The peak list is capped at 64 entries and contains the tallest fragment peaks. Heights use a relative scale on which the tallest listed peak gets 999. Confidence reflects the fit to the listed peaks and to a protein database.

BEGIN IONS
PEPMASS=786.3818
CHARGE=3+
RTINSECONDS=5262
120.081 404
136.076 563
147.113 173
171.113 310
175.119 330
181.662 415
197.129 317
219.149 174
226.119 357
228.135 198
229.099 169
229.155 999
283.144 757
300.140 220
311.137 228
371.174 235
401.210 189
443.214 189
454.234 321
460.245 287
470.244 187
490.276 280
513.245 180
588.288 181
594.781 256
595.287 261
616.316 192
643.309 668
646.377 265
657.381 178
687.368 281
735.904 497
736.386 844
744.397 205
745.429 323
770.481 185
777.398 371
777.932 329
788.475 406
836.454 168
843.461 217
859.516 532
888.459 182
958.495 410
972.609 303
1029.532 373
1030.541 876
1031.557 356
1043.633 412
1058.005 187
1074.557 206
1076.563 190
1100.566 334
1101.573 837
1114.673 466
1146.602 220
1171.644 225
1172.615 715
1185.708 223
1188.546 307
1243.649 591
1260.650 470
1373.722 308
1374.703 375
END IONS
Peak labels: no ion series assigned
ID: unidentified
Seems to contain ions of: VPMAAAADVDAAVAAAR, 2+, precursor 785.41. Ions: 175.119 (y1) | 197.129 (b2) | 470.244 (b5) | 744.397 (y8) | 958.495 (y10) | 1029.532 (y11) | 1100.566 (y12)

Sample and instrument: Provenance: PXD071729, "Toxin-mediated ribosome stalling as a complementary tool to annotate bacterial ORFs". Taxon: Mycobacterium tuberculosis H37Rv. The protease here was trypsin. Source instrument: Orbitrap Eclipse.